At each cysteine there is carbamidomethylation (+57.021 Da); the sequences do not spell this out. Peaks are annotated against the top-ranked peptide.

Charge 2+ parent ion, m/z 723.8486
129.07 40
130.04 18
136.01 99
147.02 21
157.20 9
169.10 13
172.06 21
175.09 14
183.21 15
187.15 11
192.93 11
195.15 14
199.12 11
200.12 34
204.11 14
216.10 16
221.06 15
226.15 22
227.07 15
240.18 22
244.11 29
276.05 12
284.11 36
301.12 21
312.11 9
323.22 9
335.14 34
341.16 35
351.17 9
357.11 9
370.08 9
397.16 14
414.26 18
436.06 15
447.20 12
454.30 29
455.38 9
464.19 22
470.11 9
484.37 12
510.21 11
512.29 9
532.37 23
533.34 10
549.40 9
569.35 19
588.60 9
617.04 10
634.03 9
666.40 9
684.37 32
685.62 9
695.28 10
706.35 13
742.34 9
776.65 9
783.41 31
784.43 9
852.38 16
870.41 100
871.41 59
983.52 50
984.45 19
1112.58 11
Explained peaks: y1-H2O 129.07, y1 147.02, b2 221.06, y2 284.11, y3-H2O 323.22, b3 335.14, y3 341.16, b4-NH3 447.20, y4 454.30, y4 M+1 455.38, b4 464.19, y5 569.35, y6 684.37, y7 783.41, y7 M+1 784.43, y8-H2O 852.38, y8 870.41, y8 M+1 871.41, y9 983.52, y9 M+1 984.45, y10 1112.58
Best hit: YGNELSVDDLGHK
Posterior probability: 0.99
Next best: none in contention
Mods: none
Chemical formula: C62H95N17O23
Matched intensity: 47%
Backbone bonds with an ion: 11 of 12
Neutral mass: 1445.683 Da

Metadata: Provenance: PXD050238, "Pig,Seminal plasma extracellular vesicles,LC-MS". The sample originates from Sus scrofa domesticus. Conditions of this sample: strain: Yorkshire; material: seminal plasma extracellular vesicles; extract: ultracentrifugation-isolated vesicles, urea lysis, FASP trypsin digest. Proteins were digested with trypsin. Instrument used: Orbitrap Fusion. Fragmentation used: HCD. Low-resolution MS/MS; allow 0.5 m/z on fragment masses.